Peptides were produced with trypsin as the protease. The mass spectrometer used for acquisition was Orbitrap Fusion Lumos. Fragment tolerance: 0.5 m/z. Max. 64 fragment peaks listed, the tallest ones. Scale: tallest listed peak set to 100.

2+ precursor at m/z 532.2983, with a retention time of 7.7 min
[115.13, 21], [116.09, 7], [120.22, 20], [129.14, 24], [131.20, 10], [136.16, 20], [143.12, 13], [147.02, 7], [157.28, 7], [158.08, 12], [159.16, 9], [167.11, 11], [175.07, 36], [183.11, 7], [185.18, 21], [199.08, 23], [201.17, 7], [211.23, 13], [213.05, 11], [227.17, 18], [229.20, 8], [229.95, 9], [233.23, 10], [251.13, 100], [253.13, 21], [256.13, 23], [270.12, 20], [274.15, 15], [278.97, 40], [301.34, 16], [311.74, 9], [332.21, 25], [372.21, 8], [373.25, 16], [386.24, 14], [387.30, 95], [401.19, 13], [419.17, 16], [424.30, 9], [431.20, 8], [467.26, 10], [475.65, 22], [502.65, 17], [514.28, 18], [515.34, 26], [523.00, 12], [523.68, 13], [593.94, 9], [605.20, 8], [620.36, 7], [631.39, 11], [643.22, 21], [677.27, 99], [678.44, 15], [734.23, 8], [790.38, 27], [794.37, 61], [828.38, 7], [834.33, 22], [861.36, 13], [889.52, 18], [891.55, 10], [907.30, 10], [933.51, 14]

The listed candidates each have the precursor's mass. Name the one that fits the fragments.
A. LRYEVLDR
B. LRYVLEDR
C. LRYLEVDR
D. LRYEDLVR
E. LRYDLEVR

D, LRYEDLVR. b and y ions matched in the spectrum: 8 for A, 8 for B, 8 for C, 11 for D and 8 for E.

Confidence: high
Identified fragments: 136.16 -> imm. Y; 158.08 -> y1-NH3; 175.07 -> y1; 253.13 -> b2-NH3; 256.13 -> y2-H2O; 270.12 -> b2; 274.15 -> y2; 387.30 -> y3; 631.39 -> y5; 677.27 -> b5; 678.44 -> b5 isotope; 790.38 -> b6; 794.37 -> y6; 889.52 -> b7